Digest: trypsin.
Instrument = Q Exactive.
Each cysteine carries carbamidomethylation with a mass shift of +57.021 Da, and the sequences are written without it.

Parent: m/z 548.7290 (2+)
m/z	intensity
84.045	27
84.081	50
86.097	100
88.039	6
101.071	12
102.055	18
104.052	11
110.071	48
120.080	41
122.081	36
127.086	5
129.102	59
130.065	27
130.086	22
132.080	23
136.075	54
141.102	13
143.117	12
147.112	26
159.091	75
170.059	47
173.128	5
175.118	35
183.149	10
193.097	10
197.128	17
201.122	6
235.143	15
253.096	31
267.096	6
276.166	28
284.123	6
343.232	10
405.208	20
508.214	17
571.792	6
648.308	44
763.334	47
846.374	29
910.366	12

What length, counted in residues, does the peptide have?
8 residues.

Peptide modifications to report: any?
Yes, the peptide bears oxidation on M2.

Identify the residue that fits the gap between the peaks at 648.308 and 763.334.
The spacing comes out at 115.026. That corresponds to aspartate (D), residue mass 115.027.

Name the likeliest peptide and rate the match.
WM(ox)DGWETR (confidence 0.99)

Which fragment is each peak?
  84.045 imm. E-H2O
  88.039 imm. D
  102.055 imm. E
  104.052 imm. M
  159.091 imm. W
  175.118 y1
  276.166 y2
  405.208 y3
  648.308 y5
  763.334 y6
  846.374 y7-CH4SO
  910.366 y7

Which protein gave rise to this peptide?
Allantoate amidinohydrolase (MEDL_66158, A0A8S3VM00), residues 63 to 70.

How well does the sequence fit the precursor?
The calculated m/z comes out at 548.7295, for an error of -0.8 ppm.

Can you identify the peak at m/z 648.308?
mz=648.308; ion=y5; description=the last 5 residues (GWETR), charge 1+

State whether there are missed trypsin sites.
Count: 0.